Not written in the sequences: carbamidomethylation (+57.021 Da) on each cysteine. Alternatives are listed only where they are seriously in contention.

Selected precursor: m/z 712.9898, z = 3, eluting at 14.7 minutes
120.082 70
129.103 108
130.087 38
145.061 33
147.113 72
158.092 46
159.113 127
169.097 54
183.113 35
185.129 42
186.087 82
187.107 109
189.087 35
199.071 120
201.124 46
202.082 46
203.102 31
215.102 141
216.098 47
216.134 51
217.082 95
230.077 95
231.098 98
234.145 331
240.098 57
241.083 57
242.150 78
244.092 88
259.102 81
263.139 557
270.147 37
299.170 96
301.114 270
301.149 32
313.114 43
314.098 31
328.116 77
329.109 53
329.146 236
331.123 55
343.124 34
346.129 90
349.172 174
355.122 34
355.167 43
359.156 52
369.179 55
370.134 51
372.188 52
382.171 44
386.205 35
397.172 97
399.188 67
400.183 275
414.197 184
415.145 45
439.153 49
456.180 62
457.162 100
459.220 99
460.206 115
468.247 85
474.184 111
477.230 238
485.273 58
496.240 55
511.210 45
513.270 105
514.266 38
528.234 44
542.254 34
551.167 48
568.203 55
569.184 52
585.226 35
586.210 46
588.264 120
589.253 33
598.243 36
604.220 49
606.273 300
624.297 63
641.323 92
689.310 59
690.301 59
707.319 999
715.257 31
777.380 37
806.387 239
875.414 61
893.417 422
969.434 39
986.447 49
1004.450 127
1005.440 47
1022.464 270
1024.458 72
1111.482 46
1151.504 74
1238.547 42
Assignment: VDNALQSGNSQ[Deamidated]ESVTEQDSK 90%; VDNALQSGN[Deamidated]SQESVTEQDSK 5%
Modified residues: deamidation on Q11
Mass error: +1.0 ppm
Bonds covered: 16 of 19
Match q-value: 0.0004
Neutral mass: 2135.948 Da
Fragment ions, assuming the first: y1-H2O 129.10 | y1-NH3 130.09 | int. SG 145.06 | y1 147.11 | int. NA-CO 158.09 | int. VT-H2O 183.11 | int. AL 185.13 | int. NA 186.09 | a2 187.11 | int. SQ[Deamidated]-CO 189.09 | int. SQ[Deamidated]-H2O 199.07 | int. VT 201.12 | int. NS 202.08 | int. TE-CO 203.10 | b2 215.10 | int. QS 216.10 | y2-H2O 216.13 | int. SQ[Deamidated] 217.08 | int. DN 230.08 | int. TE 231.10 | y2 234.15 | int. LQ 242.15 | int. QD 244.09 | int. SGN 259.10 | int. NAL 299.17 | int. DNA 301.11 | a3 301.15 | int. NSQ[Deamidated]-H2O 313.11 | b3 329.15 | int. NSQ[Deamidated] 331.12 | y3 349.17 | int. TEQ 359.16 | a4 372.19 | b4-H2O 382.17 | int. LQSG 386.21 | b4 400.18 | int. DNAL 414.20 | y4-H2O 459.22 | y4-NH3 460.21 | int. TEQD 474.18 | y4 477.23 | a5 485.27 | b5-NH3 496.24 | b5 513.27 | y5-H2O 588.26 | y5-NH3 589.25 | y5 606.27 | b6-NH3 624.30 | b6 641.32 | y6-H2O 689.31 | y6-NH3 690.30 | y6 707.32 | y7 806.39 | y8-H2O 875.41 | y8 893.42 | b10-NH3 969.43 | b10 986.45 | y9-H2O 1004.45 | y9-NH3 1005.44 | y9 1022.46 | y10 1151.50 | y11 1238.55

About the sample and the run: The sample analysed here came from Homo sapiens. The sample: material: cord blood serum; clinical group: HLA-conferred type 1 diabetes risk; time: birth. The peptides come from proteins digested with trypsin. Recorded with HCD fragmentation (instrument: Q Exactive HF).